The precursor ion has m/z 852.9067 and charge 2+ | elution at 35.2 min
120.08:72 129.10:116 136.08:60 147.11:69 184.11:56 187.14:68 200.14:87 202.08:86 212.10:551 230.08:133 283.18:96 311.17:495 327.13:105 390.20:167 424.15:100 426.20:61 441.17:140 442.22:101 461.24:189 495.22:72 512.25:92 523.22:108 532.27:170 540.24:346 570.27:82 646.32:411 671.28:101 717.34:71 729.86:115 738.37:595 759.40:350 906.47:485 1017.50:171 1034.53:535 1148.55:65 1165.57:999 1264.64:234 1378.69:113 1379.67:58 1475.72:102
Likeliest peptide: NDPNVMQFINAANEK (99%)
Modified residues: none; Precursor mass error: +3.0 ppm; Bonds covered: 12 of 14; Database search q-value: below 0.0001; Source protein: Multifunctional fusion protein (secD, F0RGC4); Location: 252-266; Order not shown by the fragments: N1-D2, N13-E14
Peak labels: y1 147.11, y3 390.20, y4 461.24, y5 532.27, y6 646.32, y7 759.40, y8 906.47, y9 1034.53, y10 1165.57, y11 1264.64, y12 1378.69, y13 1475.72, y13++ 738.37, b2 230.08, b3 327.13, b4 441.17, b5 540.24, b6 671.28, y1-H2O 129.10, y9-NH3 1017.50, y10-NH3 1148.55, y13-NH3++ 729.86, b4-NH3 424.15, b5-NH3 523.22, a2 202.08, a5 512.25, internal-PN-CO 184.11, internal-PN 212.10, internal-PNV 311.17, internal-DPNV 426.20, internal-PNVMQ 570.27, internal-PNVMQF 717.34, immonium F 120.08

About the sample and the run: The study covers Cellulophaga lytica and Pseudosulfitobacter pseudonitzschiae. Proteolytic enzyme: trypsin. Instrument = Orbitrap Exploris 480; fragmentation = HCD.